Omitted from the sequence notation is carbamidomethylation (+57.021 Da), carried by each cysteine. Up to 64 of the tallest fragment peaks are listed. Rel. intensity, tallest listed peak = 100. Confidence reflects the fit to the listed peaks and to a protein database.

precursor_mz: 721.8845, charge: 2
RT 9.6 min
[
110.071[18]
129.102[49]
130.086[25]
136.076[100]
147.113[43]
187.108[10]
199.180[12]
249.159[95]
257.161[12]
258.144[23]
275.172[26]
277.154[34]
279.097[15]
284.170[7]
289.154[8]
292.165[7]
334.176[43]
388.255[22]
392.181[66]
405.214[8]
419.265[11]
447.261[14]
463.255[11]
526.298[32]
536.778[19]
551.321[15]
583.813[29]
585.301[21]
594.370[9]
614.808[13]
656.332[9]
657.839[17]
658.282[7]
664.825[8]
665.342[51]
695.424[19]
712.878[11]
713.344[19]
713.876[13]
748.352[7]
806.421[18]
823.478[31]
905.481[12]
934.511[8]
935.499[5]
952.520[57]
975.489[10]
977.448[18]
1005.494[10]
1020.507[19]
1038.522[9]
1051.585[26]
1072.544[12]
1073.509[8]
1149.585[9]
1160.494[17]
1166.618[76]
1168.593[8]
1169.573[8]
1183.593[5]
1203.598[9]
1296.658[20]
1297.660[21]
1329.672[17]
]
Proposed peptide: IYDVEQTRYKK
Est. probability: 99%
Mods: none | Formula: C65H103N17O20 | Precursor error: -1.4 ppm | Explained intensity: 63% | From protein: Ras GTPase-activating-like protein IQGAP2 (IQGAP2, Q13576) | Position in protein: 92-102 | Organism: Homo sapiens | Precursor neutral mass: 1441.754 Da | Order not fixed by the main ion series: Y9-K10
Fragment assignments:
[
110.071[18] [unknown]
129.102[49] [y1-H2O]
130.086[25] [y1-NH3]
136.076[100] [imm(Y)]
147.113[43] [y1]
187.108[10] [unknown]
199.180[12] [unknown]
249.159[95] [a2]
257.161[12] [unknown]
258.144[23] [unknown]
275.172[26] [unknown]
277.154[34] [b2]
279.097[15] [int(YD)]
284.170[7] [unknown]
289.154[8] [unknown]
292.165[7] [int(YK)]
334.176[43] [unknown]
388.255[22] [unknown]
392.181[66] [b3]
405.214[8] [unknown]
419.265[11] [unknown]
447.261[14] [unknown]
463.255[11] [unknown]
526.298[32] [y8^2]
536.778[19] [unknown]
551.321[15] [unknown]
583.813[29] [y9^2]
585.301[21] [unknown]
594.370[9] [y4]
614.808[13] [unknown]
656.332[9] [y10-H2O^2]
657.839[17] [unknown]
658.282[7] [unknown]
664.825[8] [unknown]
665.342[51] [y10^2]
695.424[19] [y5]
712.878[11] [precursor-H2O^2]
713.344[19] [unknown]
713.876[13] [unknown]
748.352[7] [b6]
806.421[18] [unknown]
823.478[31] [y6]
905.481[12] [unknown]
934.511[8] [y7-H2O]
935.499[5] [y7-NH3]
952.520[57] [y7]
975.489[10] [unknown]
977.448[18] [unknown]
1005.494[10] [b8]
1020.507[19] [unknown]
1038.522[9] [unknown]
1051.585[26] [y8]
1072.544[12] [unknown]
1073.509[8] [unknown]
1149.585[9] [y9-NH3]
1160.494[17] [unknown]
1166.618[76] [y9]
1168.593[8] [unknown]
1169.573[8] [unknown]
1183.593[5] [unknown]
1203.598[9] [unknown]
1296.658[20] [b10]
1297.660[21] [b10+i]
1329.672[17] [y10]
]

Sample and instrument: The sample originates from Homo sapiens. Recorded for this sample: method: Q Exactive, LC-MS/MS. Digestion enzyme: trypsin. Fragmentation | HCD.